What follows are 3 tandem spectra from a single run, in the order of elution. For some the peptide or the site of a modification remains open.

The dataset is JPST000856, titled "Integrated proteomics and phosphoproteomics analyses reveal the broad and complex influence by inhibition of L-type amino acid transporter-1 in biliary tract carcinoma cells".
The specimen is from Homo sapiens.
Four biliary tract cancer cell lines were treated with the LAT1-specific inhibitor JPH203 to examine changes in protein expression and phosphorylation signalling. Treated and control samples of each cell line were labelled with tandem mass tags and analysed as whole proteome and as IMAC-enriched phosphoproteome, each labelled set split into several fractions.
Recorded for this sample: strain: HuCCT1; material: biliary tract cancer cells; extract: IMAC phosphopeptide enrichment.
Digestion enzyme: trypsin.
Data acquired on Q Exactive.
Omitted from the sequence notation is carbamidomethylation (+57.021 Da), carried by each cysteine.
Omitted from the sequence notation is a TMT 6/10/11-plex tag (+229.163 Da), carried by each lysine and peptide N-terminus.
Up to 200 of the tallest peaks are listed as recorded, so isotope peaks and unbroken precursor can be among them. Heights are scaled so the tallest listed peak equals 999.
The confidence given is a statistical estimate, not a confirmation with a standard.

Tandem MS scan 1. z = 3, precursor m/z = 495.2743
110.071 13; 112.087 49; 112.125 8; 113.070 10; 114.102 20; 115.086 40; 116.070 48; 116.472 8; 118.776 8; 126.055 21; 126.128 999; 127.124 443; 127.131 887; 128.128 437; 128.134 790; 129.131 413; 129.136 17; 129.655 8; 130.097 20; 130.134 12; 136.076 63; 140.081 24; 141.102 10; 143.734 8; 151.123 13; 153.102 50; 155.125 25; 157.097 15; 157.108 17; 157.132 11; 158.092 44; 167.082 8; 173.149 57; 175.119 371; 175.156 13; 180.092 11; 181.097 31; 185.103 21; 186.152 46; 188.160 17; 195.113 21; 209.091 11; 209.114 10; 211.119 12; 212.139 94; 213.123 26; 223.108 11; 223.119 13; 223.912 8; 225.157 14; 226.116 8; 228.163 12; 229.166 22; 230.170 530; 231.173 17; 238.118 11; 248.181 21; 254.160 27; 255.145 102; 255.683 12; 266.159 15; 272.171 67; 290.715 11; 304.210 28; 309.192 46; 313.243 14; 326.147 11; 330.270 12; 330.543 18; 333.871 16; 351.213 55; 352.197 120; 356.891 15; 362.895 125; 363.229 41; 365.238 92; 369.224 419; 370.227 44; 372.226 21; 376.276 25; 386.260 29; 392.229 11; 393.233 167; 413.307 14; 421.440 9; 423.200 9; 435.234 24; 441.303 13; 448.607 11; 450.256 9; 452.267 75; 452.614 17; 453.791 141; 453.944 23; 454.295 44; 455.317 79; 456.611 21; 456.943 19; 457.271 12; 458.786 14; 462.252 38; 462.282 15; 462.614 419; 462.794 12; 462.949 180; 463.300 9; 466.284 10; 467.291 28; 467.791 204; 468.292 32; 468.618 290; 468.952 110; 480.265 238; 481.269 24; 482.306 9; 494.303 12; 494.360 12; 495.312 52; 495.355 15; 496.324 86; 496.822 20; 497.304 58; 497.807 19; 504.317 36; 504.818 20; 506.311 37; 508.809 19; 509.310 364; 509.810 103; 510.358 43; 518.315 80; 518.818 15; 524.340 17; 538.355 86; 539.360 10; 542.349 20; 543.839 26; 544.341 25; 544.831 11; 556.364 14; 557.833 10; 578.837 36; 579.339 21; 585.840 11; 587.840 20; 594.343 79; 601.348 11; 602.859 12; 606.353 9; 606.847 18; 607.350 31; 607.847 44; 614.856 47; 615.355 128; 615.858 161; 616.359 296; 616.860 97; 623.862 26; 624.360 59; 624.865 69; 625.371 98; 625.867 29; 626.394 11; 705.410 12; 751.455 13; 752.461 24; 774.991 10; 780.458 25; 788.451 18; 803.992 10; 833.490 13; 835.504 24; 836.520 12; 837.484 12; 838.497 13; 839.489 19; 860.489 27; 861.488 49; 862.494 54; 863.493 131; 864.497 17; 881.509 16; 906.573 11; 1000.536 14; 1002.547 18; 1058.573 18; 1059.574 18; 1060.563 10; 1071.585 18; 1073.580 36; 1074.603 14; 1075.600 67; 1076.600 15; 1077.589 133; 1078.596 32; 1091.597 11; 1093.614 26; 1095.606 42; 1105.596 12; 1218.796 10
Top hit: YSPKT(ph)PPR
Match confidence: almost certain
Also possible: -
Mass error: +0.6 ppm
Measured neutral mass: 1482.801 Da
Order not shown by the fragments: P3-K4
Interpreted peaks: 112.09 is R-NH3 immonium; 126.13 is tag reporter; 127.12 is tag reporter; 127.13 is tag reporter; 128.13 is tag reporter; 128.13 is tag reporter; 129.13 is tag reporter; 129.14 is tag reporter; 130.13 is tag reporter; 136.08 is Y immonium; 157.11 is y1-H2O; 158.09 is y1-NH3; 175.12 is y1; 195.11 is internal-PP; 230.17 is whole tag; 231.17 is whole tag M+1; 254.16 is y2-H2O; 255.15 is y2-NH3; 272.17 is y2; 351.21 is y3-H2O; 352.20 is y3-NH3; 365.24 is a1; 369.22 is y3; 370.23 is y3 M+1; 393.23 is b1; 452.27 is a2; 453.79 is y6-H3PO4²⁺; 454.30 is y6-H3PO4²⁺ M+1; 455.32 is internal-PK; 458.79 is b4-H2O²⁺; 462.25 is b2-H2O; 462.61 is prec-H3PO4³⁺; 462.95 is prec-H3PO4³⁺ M+1; 467.79 is b4²⁺; 468.29 is b4²⁺ M+1; 480.27 is b2; 481.27 is b2 M+1; 497.30 is y7-H3PO4²⁺; 497.81 is y7-H3PO4²⁺ M+1; 509.31 is b5-H3PO4²⁺; 509.81 is b5-H3PO4²⁺ M+1; 524.34 is internal-SPK-H2O; 542.35 is internal-SPK; 557.83 is b6-H3PO4²⁺; 906.57 is y6-H3PO4

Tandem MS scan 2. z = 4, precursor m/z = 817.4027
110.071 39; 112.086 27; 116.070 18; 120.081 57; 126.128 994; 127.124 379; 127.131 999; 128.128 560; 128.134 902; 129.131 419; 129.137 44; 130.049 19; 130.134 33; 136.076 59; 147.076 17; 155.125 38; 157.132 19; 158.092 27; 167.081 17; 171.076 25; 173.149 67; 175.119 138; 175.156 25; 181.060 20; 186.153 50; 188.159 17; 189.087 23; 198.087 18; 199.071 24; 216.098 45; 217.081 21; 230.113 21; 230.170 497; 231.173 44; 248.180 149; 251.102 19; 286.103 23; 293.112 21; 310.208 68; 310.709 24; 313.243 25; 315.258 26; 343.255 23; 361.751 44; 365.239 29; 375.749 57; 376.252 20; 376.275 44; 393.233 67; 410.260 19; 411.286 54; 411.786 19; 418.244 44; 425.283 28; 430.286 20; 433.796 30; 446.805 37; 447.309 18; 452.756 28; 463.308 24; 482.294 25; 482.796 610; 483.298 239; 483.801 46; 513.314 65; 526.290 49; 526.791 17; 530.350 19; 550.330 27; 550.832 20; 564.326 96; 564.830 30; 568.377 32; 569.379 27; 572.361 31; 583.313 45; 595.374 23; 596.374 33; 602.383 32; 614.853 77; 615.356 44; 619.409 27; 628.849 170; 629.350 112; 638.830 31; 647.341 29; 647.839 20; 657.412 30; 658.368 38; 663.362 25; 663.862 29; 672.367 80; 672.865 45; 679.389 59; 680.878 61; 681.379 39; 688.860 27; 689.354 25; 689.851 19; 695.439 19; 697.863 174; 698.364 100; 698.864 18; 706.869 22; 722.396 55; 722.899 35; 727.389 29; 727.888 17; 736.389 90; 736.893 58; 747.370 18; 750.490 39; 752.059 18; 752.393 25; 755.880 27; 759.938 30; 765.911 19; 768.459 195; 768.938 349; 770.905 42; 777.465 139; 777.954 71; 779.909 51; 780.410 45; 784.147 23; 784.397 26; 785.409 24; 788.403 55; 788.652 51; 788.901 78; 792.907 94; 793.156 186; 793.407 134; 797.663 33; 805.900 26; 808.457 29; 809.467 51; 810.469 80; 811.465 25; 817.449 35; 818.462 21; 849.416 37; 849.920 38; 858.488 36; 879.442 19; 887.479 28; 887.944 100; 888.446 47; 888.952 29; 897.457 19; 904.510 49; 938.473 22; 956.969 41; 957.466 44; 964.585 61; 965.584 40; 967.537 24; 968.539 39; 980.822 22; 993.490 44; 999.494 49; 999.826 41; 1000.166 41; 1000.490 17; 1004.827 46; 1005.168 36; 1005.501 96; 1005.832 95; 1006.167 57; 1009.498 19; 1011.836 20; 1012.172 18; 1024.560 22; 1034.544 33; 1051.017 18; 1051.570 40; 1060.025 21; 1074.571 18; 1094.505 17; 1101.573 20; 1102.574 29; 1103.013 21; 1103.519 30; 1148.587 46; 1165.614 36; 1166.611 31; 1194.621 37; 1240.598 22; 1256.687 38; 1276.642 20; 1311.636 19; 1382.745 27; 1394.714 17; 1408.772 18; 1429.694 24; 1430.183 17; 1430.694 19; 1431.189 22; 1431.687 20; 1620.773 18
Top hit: YKVDYESQSTDTQNFS(ph)SESKR
Match confidence: more likely than not
Also possible: YKVDYESQSTDTQNFSS(ph)ESKR, less likely
Localization is not certain.
Measured neutral mass: 3265.582 Da
Interpreted peaks, taking the likeliest candidate: 112.09 is R-NH3 immonium; 120.08 is F immonium; 126.13 is tag reporter; 127.12 is tag reporter; 127.13 is tag reporter; 128.13 is tag reporter; 128.13 is tag reporter; 129.13 is tag reporter; 129.14 is tag reporter; 130.13 is tag reporter; 136.08 is Y immonium; 158.09 is y1-NH3; 171.08 is internal-ST-H2O; 175.12 is y1; 189.09 is internal-ST; 198.09 is internal-SQ-H2O; 199.07 is internal-ES-H2O; 216.10 is internal-SQ; 217.08 is internal-ES; 230.11 is internal-TQ; 230.17 is whole tag; 231.17 is whole tag M+1; 293.11 is internal-YE; 310.21 is y3²⁺; 310.71 is y3²⁺ M+1; 365.24 is a1; 375.75 is b2²⁺; 376.25 is b2²⁺ M+1; 393.23 is b1; 418.24 is y5²⁺; 425.28 is b3²⁺; 452.76 is y6-H3PO4²⁺; 482.80 is b4²⁺; 483.30 is b4²⁺ M+1; 483.80 is b4²⁺ M+2; 526.29 is y7-H3PO4²⁺; 526.79 is y7-H3PO4²⁺ M+1; 564.33 is b5²⁺; 564.83 is b5²⁺ M+1; 572.36 is internal-KVD; 583.31 is y8-H3PO4²⁺; 602.38 is y3-NH3; 619.41 is y3; 628.85 is b6²⁺; 629.35 is b6²⁺ M+1; 647.34 is y9-H3PO4²⁺; 647.84 is y9-H3PO4²⁺ M+1; 663.36 is b7-H2O²⁺; 663.86 is b7-H2O²⁺ M+1; 672.37 is b7²⁺; 672.87 is b7²⁺ M+1; 697.86 is y10-H3PO4²⁺; 698.36 is y10-H3PO4²⁺ M+1; 698.86 is y10-H3PO4²⁺ M+2; 727.39 is b8-H2O²⁺; 727.89 is b8-H2O²⁺ M+1; 736.39 is b8²⁺; 736.89 is b8²⁺ M+1; 750.49 is b2; 770.91 is b9-H2O²⁺; 779.91 is b9²⁺; 780.41 is b9²⁺ M+1; 792.91 is prec-H3PO4⁴⁺; 793.16 is prec-H3PO4⁴⁺ M+1; 793.41 is prec-H3PO4⁴⁺ M+2; 805.90 is y12-H3PO4²⁺; 849.42 is y13-H3PO4²⁺; 849.92 is y13-H3PO4²⁺ M+1; 879.44 is b11-NH3²⁺; 887.94 is b11²⁺; 888.45 is b11²⁺ M+1; 888.95 is b11²⁺ M+2; 904.51 is y6-H3PO4; 938.47 is b12²⁺; 956.97 is y15-H3PO4²⁺; 957.47 is y15-H3PO4²⁺ M+1; 964.59 is b4; 965.58 is b4 M+1; 993.49 is b13-H2O²⁺; 1051.02 is b14-NH3²⁺; 1051.57 is y7-H3PO4; 1103.01 is y17-H3PO4²⁺; 1103.52 is y17-H3PO4²⁺ M+1; 1165.61 is y8-H3PO4; 1166.61 is y8-H3PO4 M+1; 1256.69 is b6; 1394.71 is y10-H3PO4

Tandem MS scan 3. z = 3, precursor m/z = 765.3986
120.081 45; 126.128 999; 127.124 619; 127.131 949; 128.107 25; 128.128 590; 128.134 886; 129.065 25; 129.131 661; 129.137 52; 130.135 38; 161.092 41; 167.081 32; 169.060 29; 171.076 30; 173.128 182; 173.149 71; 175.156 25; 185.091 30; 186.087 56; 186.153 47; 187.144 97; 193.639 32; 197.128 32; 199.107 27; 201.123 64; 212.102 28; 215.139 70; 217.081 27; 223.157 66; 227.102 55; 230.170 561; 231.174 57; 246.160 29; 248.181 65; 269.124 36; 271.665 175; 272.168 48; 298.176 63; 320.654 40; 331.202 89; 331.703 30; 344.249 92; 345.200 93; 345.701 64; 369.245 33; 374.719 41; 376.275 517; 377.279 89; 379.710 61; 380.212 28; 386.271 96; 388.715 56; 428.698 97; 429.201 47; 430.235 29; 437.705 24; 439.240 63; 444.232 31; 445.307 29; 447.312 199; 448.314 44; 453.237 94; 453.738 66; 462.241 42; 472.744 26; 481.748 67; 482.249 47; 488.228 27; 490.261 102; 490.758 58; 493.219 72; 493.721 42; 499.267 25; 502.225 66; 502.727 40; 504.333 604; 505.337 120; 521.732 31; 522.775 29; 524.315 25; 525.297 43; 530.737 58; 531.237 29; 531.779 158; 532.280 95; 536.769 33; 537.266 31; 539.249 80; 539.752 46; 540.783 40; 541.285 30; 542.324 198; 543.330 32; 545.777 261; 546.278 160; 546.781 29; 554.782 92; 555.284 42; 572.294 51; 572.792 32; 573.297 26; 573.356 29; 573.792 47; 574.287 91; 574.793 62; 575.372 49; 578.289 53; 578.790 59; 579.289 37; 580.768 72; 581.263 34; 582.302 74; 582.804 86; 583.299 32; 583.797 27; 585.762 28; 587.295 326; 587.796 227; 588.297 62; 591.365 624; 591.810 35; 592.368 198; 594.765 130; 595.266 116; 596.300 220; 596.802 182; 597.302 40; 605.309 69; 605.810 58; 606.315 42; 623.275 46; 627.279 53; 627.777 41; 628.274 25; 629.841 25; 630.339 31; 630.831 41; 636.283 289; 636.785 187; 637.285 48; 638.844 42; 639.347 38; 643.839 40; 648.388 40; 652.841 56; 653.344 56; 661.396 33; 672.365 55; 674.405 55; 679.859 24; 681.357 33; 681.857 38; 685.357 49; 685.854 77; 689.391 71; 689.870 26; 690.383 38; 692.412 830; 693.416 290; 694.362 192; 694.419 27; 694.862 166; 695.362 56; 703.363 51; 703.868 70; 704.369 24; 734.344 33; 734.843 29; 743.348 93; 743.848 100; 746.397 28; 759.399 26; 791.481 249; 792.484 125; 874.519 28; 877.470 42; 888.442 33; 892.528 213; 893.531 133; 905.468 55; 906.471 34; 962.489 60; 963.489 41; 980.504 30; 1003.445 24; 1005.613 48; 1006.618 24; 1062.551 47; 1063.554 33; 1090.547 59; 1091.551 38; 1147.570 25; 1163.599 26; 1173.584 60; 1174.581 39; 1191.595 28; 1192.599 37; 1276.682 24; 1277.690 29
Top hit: RSS(ph)FSEGQTLTVTSGAK
Match confidence: more likely than not
Also possible: RS(ph)SFSEGQTLTVTSGAK, less likely
Localization is not certain.
Measured neutral mass: 2293.174 Da
Interpreted peaks, taking the likeliest candidate: 120.08 is F immonium; 126.13 is tag reporter; 127.12 is tag reporter; 127.13 is tag reporter; 128.13 is tag reporter; 128.13 is tag reporter; 129.07 is internal-GA; 129.13 is tag reporter; 129.14 is tag reporter; 130.14 is tag reporter; 173.13 is internal-TV-CO; 186.09 is internal-GQ; 187.14 is internal-TL-CO; 193.64 is b1²⁺; 197.13 is internal-TL-H2O; 201.12 is internal-TV; 215.14 is internal-TL; 217.08 is internal-SE; 230.17 is whole tag; 231.17 is whole tag M+1; 271.67 is b3-H3PO4²⁺; 272.17 is b3-H3PO4²⁺ M+1; 320.65 is b3²⁺; 345.20 is b4-H3PO4²⁺; 345.70 is b4-H3PO4²⁺ M+1; 376.28 is y1; 377.28 is y1 M+1; 386.27 is b1; 388.72 is b5-H3PO4²⁺; 428.70 is b5-H2O²⁺; 429.20 is b5-H2O²⁺ M+1; 437.71 is b5²⁺; 445.31 is a2; 447.31 is y2; 448.31 is y2 M+1; 453.24 is b6-H3PO4²⁺; 453.74 is b6-H3PO4²⁺ M+1; 481.75 is b7-H3PO4²⁺; 482.25 is b7-H3PO4²⁺ M+1; 493.22 is b6-H2O²⁺; 493.72 is b6-H2O²⁺ M+1; 502.23 is b6²⁺; 502.73 is b6²⁺ M+1; 504.33 is y3; 505.34 is y3 M+1; 521.73 is b7-H2O²⁺; 530.74 is b7²⁺; 531.24 is b7²⁺ M+1; 542.32 is b3-H3PO4; 543.33 is b3-H3PO4 M+1; 545.78 is b8-H3PO4²⁺; 546.28 is b8-H3PO4²⁺ M+1; 546.78 is b8-H3PO4²⁺ M+2; 573.36 is y4-H2O; 585.76 is b8-H2O²⁺; 591.37 is y4; 592.37 is y4 M+1; 594.77 is b8²⁺; 595.27 is b8²⁺ M+1; 596.30 is b9-H3PO4²⁺; 596.80 is b9-H3PO4²⁺ M+1; 597.30 is b9-H3PO4²⁺ M+2; 623.28 is b3-NH3; 636.28 is b9-H2O²⁺; 636.79 is b9-H2O²⁺ M+1; 637.29 is b9-H2O²⁺ M+2; 652.84 is b10-H3PO4²⁺; 653.34 is b10-H3PO4²⁺ M+1; 674.41 is y5-H2O; 689.39 is b4-H3PO4; 692.41 is y5; 693.42 is y5 M+1; 694.42 is y5 M+2; 703.36 is b11-H3PO4²⁺; 703.87 is b11-H3PO4²⁺ M+1; 704.37 is b11-H3PO4²⁺ M+2; 743.35 is b11-H2O²⁺; 743.85 is b11-NH3²⁺; 759.40 is prec-H2O³⁺; 791.48 is y6; 792.48 is y6 M+1; 874.52 is y7-H2O; 892.53 is y7; 893.53 is y7 M+1; 905.47 is b6-H3PO4; 906.47 is b6-H3PO4 M+1; 962.49 is b7-H3PO4; 963.49 is b7-H3PO4 M+1; 1003.45 is b6; 1005.61 is y8; 1006.62 is y8 M+1; 1090.55 is b8-H3PO4; 1091.55 is b8-H3PO4 M+1; 1191.60 is b9-H3PO4; 1192.60 is b9-H3PO4 M+1